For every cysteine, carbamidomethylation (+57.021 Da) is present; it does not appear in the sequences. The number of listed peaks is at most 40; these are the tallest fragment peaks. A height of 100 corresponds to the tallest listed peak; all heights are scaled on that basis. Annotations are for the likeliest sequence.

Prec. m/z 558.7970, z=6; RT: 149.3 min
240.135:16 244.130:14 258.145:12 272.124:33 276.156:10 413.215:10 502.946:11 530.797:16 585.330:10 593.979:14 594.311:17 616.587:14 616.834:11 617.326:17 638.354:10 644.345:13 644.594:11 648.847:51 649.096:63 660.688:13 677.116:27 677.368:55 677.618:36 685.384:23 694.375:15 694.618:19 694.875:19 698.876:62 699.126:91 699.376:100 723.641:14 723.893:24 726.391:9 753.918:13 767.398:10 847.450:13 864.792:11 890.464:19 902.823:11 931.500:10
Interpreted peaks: 276.156 (y2), 413.215 (y3), 585.330 (y10(2+)), 685.384 (y12(2+)), 753.918 (y13(2+)), 502.946 (y13(3+)), 890.464 (y16(2+)), 593.979 (y16(3+)), 660.688 (y18(3+)), 864.792 (y23(3+)), 931.500 (y25(3+)), 272.124 (b3), 258.145 (y2-18), 244.130 (a3), 594.311 (y16(3+) M+1)
First choice: DGVANVSIEDRVISLSGEHSIIGRTMVVHEK, very likely, 90%
Mods: none
Formula: C142H239N43O48S
Calculated mass: 3346.7303 Da
Backbone bonds with an ion: 10 of 30
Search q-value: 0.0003
Protein's organism: Mus musculus
Order taken from the database: D1-V3, A4-V6, S7-I8, E9-I13, S14-L15, S16-E18, S20-I21, I22-V28, E30-K31

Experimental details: The sample was prepared from Mus musculus. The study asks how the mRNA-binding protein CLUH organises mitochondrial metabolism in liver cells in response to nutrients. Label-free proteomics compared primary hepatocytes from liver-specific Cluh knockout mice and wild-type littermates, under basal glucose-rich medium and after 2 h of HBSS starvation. Sample details: material: primary hepatocytes; genotype: liver-specific Cluh knockout. The peptides result from digestion with trypsin. Instrument = Q Exactive; fragmentation = HCD.